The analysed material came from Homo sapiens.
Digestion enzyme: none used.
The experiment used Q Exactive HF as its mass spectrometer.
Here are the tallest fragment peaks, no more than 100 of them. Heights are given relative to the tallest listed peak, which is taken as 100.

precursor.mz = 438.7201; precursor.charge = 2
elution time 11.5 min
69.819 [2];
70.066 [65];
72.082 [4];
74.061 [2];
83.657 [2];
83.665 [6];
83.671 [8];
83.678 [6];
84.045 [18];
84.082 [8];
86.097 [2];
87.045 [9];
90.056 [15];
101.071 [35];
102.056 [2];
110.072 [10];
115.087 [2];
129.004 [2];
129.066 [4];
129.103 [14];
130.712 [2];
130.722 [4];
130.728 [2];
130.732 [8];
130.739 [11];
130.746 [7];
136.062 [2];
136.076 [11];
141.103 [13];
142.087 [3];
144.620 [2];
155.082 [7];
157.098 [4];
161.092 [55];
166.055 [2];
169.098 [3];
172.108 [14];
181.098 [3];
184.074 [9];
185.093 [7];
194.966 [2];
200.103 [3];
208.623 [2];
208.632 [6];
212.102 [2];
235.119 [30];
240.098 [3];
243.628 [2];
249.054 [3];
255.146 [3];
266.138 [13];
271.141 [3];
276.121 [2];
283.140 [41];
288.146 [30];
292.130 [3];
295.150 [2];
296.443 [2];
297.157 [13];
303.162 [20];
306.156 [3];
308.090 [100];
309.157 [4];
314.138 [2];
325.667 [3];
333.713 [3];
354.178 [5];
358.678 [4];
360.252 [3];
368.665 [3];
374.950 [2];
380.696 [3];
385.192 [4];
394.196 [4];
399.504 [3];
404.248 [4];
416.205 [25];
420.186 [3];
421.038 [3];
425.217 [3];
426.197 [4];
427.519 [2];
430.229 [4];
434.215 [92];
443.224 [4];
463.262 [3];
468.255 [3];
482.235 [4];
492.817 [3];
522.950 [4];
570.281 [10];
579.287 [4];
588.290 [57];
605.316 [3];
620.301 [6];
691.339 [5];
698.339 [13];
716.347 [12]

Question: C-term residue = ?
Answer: Alanine (A).

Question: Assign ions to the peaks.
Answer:
- 70.07: immonium P
- 84.05: immonium Q-NH3
- 90.06: y1
- 101.07: immonium Q
- 110.07: immonium H
- 141.10: int(PA-CO)
- 155.08: int(PG)
- 161.09: y2
- 169.10: int(PA)
- 172.11: int(AQ-CO)
- 200.10: int(AQ)
- 235.12: b2
- 266.14: b5^2
- 271.14: y3-H2O
- 283.14: int(QPG)
- 288.15: b3-H2O
- 297.16: int(PAQ)
- 306.16: b3
- 354.18: int(AQPG)
- 358.68: b7^2
- 385.19: b8-H2O^2
- 394.20: b8^2
- 416.21: b4-H2O
- 426.20: y5-NH3
- 434.22: b4
- 443.22: y5
- 570.28: b6-H2O
- 579.29: int(PAQPGQ)
- 588.29: b6
- 698.34: b7-H2O
- 716.35: b7

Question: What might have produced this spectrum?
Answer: HPAQPGQAA, 0.99

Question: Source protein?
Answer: Chondroitin sulfate synthase 2 (CHPF, Q8IZ52), residues 92 to 100.

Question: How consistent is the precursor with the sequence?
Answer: theoretical_mz=438.7198; error=+0.8 ppm.